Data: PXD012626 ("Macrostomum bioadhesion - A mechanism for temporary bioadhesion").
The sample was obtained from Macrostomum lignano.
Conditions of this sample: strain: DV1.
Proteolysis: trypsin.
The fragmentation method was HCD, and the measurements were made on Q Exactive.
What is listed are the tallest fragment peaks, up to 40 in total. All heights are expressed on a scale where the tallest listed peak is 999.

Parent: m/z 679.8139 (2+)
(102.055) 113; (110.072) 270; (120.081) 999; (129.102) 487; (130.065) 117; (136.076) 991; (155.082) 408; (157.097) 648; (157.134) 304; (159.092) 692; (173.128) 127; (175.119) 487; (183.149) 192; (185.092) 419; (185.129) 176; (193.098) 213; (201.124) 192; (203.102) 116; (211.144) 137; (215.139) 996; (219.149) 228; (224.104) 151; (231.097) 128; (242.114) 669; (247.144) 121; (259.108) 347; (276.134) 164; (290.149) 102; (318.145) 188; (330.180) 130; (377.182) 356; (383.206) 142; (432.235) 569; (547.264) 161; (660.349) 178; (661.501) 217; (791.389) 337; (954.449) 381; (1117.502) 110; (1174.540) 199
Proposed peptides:
- SPGYYMIDAWR (high, 99%)
Intensity explained: 50%
Cleavages seen: 8 of 10
Explained peaks:
136.076 → Y immonium
155.082 → int. PG
157.097 → a2
159.092 → W immonium
175.119 → y1
185.092 → b2
224.104 → b3-H2O
242.114 → b3
318.145 → int. PGY
432.235 → y3
547.264 → y4
660.349 → y5
791.389 → y6
954.449 → y7
1174.540 → y9